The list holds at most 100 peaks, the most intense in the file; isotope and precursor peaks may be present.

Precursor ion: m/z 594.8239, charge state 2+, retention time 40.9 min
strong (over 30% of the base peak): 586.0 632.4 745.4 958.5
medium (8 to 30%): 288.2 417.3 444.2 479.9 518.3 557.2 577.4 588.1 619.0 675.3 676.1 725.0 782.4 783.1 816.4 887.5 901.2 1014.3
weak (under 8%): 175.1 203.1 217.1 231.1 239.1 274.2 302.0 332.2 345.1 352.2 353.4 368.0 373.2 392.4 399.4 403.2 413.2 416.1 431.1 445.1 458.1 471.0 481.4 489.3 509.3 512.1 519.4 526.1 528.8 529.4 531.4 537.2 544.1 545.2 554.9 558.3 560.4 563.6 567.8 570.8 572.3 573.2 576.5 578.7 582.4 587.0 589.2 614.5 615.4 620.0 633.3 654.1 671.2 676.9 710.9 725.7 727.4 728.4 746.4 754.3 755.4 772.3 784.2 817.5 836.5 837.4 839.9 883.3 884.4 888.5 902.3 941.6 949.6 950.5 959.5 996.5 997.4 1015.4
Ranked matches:
- VMAAALNTEIR - 99%
Modified residues: none | Monoisotopic mass: 1187.6332 Da | Precursor error: +0.0 ppm | Share of listed intensity explained: 66% | Cleavages seen: 9 of 10 | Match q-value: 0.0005 | Measured neutral mass: 1187.633 Da | Order not fixed by the main ion series: V1-M2
Ion assignments:
m/z 175.1: y1
m/z 203.1: a2
m/z 231.1: b2
m/z 288.2: y2
m/z 302.0: b3
m/z 345.1: a4
m/z 373.2: b4
m/z 417.3: y3
m/z 444.2: b5
m/z 445.1: b5 13C
m/z 479.9: y9++
m/z 518.3: y4
m/z 519.4: y4 13C
m/z 557.2: b6
m/z 558.3: b6 13C
m/z 586.0: precursor-H2O++
m/z 632.4: y5
m/z 633.3: y5 13C
m/z 727.4: y6-H2O
m/z 745.4: y6
m/z 746.4: y6 13C
m/z 772.3: b8
m/z 816.4: y7
m/z 817.5: y7 13C
m/z 883.3: b9-H2O
m/z 887.5: y8
m/z 888.5: y8 13C
m/z 901.2: b9
m/z 902.3: b9 13C
m/z 958.5: y9
m/z 959.5: y9 13C
m/z 1014.3: b10
m/z 1015.4: b10 13C

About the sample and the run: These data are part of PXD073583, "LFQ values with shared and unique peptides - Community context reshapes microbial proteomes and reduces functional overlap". Sample conditions: medium: YCFA medium. Proteins were digested with trypsin. The spectra were recorded with CID fragmentation. Fragments were measured at unit resolution, so match them within 0.5 m/z.